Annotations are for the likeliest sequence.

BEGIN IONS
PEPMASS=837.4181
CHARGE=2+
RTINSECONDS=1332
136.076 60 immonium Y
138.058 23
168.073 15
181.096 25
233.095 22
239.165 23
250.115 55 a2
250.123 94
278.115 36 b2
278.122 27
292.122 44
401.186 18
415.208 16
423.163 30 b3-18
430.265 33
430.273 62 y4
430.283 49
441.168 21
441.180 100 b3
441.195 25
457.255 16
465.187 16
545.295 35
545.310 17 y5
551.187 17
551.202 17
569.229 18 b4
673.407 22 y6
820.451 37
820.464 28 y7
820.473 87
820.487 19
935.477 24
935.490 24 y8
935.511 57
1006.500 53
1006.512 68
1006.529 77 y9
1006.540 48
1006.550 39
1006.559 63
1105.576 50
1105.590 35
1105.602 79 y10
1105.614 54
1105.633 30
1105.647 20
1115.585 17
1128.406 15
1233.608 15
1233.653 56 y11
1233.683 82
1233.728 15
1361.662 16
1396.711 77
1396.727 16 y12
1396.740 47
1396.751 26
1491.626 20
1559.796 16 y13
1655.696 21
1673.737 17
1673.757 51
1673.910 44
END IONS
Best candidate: NYYQVADFKDALAR - 0.99
Modified residues: none
Chemical formula: C76H112N20O23
Precursor mass error: +0.4 ppm
Backbone bonds with an ion: 10 of 13
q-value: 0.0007
From protein: Ribonuclease T2 (RNASET2, O00584)
Measured neutral mass: 1672.822 Da
Stretches of unproven order: A11-R14

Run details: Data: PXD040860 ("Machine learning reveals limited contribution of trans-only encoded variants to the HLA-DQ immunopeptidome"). This one is from Homo sapiens. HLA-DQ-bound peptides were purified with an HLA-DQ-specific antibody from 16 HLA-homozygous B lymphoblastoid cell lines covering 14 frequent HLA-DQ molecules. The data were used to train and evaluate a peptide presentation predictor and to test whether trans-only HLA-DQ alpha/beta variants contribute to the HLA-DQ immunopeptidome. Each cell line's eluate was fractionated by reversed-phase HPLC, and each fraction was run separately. Sample conditions: run type: fraction series; strain: IHW09084; material: HLA-homozygous B lymphoblastoid cells; medium: RPMI with 15% fetal bovine serum and sodium pyruvate; extract: HLA-DQ-bound peptides (SPVL3 antibody affinity eluate); fraction: RP-HPLC fraction 21. The peptides under study were measured in the absence of a protease digestion step. For these measurements the instrument was TripleTOF 5600.